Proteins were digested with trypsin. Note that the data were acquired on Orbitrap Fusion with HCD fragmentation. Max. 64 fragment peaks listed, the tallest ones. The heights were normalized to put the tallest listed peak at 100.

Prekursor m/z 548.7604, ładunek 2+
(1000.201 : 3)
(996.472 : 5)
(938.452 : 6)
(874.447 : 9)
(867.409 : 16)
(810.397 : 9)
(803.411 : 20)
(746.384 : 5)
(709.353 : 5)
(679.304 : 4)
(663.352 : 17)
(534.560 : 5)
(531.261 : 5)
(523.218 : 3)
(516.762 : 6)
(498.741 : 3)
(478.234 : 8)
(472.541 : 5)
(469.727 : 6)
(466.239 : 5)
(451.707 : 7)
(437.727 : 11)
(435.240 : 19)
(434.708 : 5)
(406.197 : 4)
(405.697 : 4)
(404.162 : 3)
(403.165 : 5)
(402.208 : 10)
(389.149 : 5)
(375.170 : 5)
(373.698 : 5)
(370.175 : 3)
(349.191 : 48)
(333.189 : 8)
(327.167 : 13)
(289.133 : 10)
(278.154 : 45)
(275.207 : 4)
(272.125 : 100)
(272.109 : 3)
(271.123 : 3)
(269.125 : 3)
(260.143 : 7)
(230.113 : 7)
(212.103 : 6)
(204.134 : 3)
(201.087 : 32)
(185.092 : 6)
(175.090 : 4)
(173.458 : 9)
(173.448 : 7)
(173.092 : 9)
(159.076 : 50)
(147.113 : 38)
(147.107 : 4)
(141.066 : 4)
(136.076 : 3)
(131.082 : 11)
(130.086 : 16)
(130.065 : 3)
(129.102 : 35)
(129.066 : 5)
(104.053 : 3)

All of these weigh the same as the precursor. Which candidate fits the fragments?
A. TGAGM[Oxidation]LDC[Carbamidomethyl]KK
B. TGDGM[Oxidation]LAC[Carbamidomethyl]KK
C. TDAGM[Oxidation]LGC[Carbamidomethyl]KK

Option: A; peptide: TGAGM[Oxidation]LDC[Carbamidomethyl]KK.

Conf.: 99%
Peaks accounted for: 104.053 [Imm-M], 129.102 [y1-H2O], 130.086 [y1-NH3], 131.082 [a2], 141.066 [b2-H2O], 147.113 [y1], 159.076 [b2], 212.103 [b3-H2O], 230.113 [b3], 269.125 [b4-H2O], 275.207 [y2], 370.175 [b5-CH4SO], 373.698 [y6-CH4SO++], 389.149 [internal LDC[Carbamidomethyl]], 404.162 [internal DC[Carbamidomethyl]K], 405.697 [y6++], 435.240 [y3], 437.727 [y8-CH4SO++], 469.727 [y8++], 516.762 [precursor-CH4SO++], 663.352 [y5], 746.384 [y6-CH4SO], 803.411 [y7-CH4SO], 810.397 [y6], 867.409 [y7], 874.447 [y8-CH4SO], 938.452 [y8]